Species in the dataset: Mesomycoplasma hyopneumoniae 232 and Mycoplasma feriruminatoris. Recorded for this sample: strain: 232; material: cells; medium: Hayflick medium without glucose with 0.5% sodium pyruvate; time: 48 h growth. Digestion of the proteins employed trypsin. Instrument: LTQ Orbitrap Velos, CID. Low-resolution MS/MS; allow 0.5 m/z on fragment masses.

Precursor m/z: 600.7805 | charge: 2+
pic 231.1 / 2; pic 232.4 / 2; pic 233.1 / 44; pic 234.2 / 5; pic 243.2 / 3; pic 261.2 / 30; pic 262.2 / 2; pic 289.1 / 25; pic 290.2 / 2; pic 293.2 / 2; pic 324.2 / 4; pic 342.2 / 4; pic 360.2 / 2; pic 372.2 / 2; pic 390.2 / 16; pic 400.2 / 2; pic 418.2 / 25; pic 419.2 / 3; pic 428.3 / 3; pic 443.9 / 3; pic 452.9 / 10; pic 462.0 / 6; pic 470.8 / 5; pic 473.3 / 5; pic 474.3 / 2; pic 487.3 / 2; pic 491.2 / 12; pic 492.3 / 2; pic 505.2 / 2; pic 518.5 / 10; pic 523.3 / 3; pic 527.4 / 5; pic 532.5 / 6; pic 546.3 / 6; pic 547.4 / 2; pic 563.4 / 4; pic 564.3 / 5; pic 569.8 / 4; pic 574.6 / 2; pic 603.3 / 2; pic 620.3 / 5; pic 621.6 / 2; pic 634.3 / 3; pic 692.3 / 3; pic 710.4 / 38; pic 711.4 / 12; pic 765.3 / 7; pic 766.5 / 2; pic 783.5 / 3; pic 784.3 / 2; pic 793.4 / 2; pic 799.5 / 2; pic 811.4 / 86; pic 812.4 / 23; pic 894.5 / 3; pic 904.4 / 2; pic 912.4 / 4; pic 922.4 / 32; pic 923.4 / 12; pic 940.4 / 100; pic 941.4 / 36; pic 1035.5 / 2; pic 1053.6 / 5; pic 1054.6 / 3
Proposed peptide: FLETEYEGGR [almost certain, 99%]
Mods: none | Chemical formula: C53H77N13O19 | Calculated monoisotopic mass: 1199.5459 Da | Mass error: +0.5 ppm | Bonds covered: 7 of 9 | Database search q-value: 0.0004 | Source protein: Ribose-5-phosphate isomerase (mhp594, Q5ZZW3) | Organism: Mesomycoplasma hyopneumoniae | Neutral mass: 1199.546 Da
Annotated peaks:
ion	m/z
a2	233.1
b2-H2O	243.2
b2	261.2
y3	289.1
b3-H2O	372.2
b3	390.2
y4-H2O	400.2
y4	418.2
y4 13C	419.2
y8²⁺	470.8
b4-H2O	473.3
b4-H2O 13C	474.3
b4	491.2
b4 13C	492.3
y9-H2O²⁺	518.5
y9²⁺	527.4
y5-NH3	564.3
b5	620.3
y6-H2O	692.3
y6	710.4
y6 13C	711.4
b6-H2O	765.3
b6-H2O 13C	766.5
b6	783.5
b6 13C	784.3
y7	811.4
y7 13C	812.4
b7-H2O	894.5
b7	912.4
y8	940.4
y8 13C	941.4
y9	1053.6
y9 13C	1054.6